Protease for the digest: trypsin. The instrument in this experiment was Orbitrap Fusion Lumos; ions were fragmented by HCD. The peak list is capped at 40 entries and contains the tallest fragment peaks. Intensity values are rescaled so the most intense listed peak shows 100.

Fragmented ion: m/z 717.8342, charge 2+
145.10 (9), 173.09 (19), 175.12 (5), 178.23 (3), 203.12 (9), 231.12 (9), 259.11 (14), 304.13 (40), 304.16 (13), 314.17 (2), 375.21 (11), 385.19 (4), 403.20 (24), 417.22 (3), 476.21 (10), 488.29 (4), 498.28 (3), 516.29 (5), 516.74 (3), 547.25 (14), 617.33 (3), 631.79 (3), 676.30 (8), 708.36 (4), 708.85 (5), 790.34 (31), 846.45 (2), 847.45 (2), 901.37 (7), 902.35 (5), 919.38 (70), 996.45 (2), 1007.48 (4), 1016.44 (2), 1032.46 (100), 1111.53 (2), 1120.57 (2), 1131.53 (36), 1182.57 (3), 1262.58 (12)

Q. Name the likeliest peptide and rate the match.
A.
#1 TAMVIENEAGDER | 99%

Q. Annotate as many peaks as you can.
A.
145.10  a2+
173.09  b2+
175.12  y1+
203.12  int. MV-CO
231.12  int. MV
304.13  b3+
304.16  y2+
375.21  a4+
385.19  b4-H2O+
403.20  b4+
476.21  y4+
488.29  a5+
498.28  b5-H2O+
516.29  b5+
516.74  y9++
547.25  y5+
631.79  y11++
790.34  y7+
901.37  y8-H2O+
902.35  y8-NH3+
919.38  y8+
1032.46  y9+
1131.53  y10+
1262.58  y11+

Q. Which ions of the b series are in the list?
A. b2, b3, b4 and b5.

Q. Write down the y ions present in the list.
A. y1, y2, y4, y5, y7, y8, y9, y10 and y11.

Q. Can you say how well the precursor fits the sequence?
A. m/z calculated: 717.8301. Resulting error: +5.7 ppm.

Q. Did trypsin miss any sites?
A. It has none.